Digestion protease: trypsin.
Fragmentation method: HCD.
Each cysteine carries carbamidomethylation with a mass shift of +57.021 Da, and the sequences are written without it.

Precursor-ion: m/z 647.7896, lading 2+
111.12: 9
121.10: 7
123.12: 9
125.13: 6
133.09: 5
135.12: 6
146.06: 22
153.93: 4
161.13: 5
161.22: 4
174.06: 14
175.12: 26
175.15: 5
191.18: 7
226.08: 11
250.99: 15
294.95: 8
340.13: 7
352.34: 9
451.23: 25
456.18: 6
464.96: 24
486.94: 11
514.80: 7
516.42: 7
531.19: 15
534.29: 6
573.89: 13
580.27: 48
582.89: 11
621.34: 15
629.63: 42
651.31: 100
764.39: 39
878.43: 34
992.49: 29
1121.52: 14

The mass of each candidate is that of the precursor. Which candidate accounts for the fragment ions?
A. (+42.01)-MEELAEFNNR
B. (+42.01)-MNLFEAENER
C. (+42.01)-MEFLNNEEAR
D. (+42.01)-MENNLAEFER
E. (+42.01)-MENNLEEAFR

It is D, (+42.01)-MENNLAEFER. Matched b and y ions stand at 4 for A, 3 for B, 4 for C, 10 for D and 8 for E.

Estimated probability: 0.99
Labelled peaks:
m/z 651.31: y5
m/z 580.27: y4
m/z 764.39: y6
m/z 878.43: y7
m/z 992.49: y8
m/z 175.12: y1
m/z 451.23: y3
m/z 146.06: a1
m/z 531.19: b4
m/z 174.06: b1
m/z 1121.52: y9